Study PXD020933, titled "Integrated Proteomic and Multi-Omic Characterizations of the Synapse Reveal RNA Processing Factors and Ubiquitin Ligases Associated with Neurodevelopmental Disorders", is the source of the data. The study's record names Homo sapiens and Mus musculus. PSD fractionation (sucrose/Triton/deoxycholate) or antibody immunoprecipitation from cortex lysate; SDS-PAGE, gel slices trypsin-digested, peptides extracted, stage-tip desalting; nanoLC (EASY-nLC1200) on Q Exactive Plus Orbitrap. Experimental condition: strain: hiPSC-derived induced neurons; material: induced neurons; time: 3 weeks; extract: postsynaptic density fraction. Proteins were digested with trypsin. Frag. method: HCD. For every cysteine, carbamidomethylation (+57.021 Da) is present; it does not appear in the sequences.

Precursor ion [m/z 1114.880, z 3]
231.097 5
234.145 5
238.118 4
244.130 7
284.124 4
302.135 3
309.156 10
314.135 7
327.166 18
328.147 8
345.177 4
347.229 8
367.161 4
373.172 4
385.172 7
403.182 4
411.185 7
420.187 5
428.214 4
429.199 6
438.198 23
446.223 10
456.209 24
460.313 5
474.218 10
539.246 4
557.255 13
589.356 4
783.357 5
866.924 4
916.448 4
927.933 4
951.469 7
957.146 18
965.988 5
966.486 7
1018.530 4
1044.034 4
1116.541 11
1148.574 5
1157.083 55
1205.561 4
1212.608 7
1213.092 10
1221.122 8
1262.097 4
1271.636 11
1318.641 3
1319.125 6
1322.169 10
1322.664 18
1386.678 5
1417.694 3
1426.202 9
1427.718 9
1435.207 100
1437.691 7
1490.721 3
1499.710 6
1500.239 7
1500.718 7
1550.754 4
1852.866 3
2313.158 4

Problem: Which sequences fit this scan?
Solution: AATTEPETTQPEGVVVNGREEEQTAEEILSK
Chance of being right: 99%
Alternatives: none in contention

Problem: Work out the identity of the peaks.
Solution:
y2: 234.145
y3: 347.229
y4: 460.313
y5: 589.356
y15++: 866.924
y16++: 916.448
y17++: 965.988
y19++: 1044.034
y21: 2313.158
y21++: 1157.083
y22++: 1221.122
y23++: 1271.636
y24++: 1322.169
y25++: 1386.678
y26++: 1435.207
b3: 244.130
b4: 345.177
b5: 474.218
y21-NH3++: 1148.574
y22-NH3++: 1212.608
y26-H2O++: 1426.202
y27-H2O++: 1490.721
b4-H2O: 327.166
b5-H2O: 456.209
b8-H2O: 783.357
a5: 446.223
int. TE: 231.097
int. PEG: 284.124
int. TAE: 302.135
int. ATTE: 403.182
int. TTQP: 428.214
int. TTEP: 429.199
int. PETTQ: 557.255
y17++ iso1: 966.486
y24++ iso1: 1322.664